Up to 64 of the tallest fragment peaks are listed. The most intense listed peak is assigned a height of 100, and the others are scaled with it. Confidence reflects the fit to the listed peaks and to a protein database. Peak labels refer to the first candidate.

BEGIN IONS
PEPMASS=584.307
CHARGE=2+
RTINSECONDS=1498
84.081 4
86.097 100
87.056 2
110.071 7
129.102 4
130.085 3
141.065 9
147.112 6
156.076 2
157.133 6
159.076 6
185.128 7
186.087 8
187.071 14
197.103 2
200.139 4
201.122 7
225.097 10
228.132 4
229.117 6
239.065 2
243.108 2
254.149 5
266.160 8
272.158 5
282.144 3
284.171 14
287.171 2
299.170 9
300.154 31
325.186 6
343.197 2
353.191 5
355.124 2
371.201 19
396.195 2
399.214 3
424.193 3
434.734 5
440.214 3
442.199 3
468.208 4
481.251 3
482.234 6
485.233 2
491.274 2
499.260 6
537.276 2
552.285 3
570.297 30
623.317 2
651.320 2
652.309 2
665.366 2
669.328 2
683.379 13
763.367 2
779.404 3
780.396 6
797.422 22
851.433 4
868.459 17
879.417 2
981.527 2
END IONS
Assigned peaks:
* 147.112 = y1
* 284.171 = y2
* 371.201 = y3
* 499.260 = y4
* 570.297 = y5
* 683.379 = y6
* 399.214 = y7++
* 868.459 = y8
* 434.734 = y8++
* 491.274 = y9++
* 187.071 = b2
* 300.154 = b3
* 485.233 = b5
* 129.102 = y1-H2O
* 130.085 = y1-NH3
* 266.160 = y2-H2O
* 353.191 = y3-H2O
* 481.251 = y4-H2O
* 482.234 = y4-NH3
* 552.285 = y5-H2O
* 665.366 = y6-H2O
* 851.433 = y8-NH3
* 282.144 = b3-H2O
* 468.208 = b5-NH3
* 779.404 = b8-H2O
* 159.076 = a2
* 272.158 = a3
* 157.133 = int. LA-CO
* 185.128 = int. LA
* 186.087 = int. AN
* 197.103 = int. SH-CO
* 200.139 = int. NL-CO
* 201.122 = int. DL-CO
* 225.097 = int. SH
* 228.132 = int. NL
* 229.117 = int. DL
* 299.170 = int. LAN
* 424.193 = int. AQSH
* 84.081 = immonium K-NH3
* 86.097 = immonium L/I
* 87.056 = immonium N
* 110.071 = immonium H
Rank 1: ADLANLAQSHK
Chance of being right: 99%
Modified residues: none; Matched intensity: 83%; From protein: Aconitate hydratase A (acnA, A0A0K2G845); Residues the ladder does not order: A1-D2

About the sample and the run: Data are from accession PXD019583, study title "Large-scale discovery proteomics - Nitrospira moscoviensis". Derived from Nitrospira moscoviensis. Conditions of this sample: run type: fraction series; strain: M-1; genome: NZ_CP011801.1; material: cells; medium: NOB mineral salts medium with nitrite; setting: membrane bioreactor, steady state; extract: soluble protein fraction, high pH reversed-phase fractionated; fraction: high pH fraction 3. Proteolytic enzyme: trypsin. MS instrument: Q Exactive.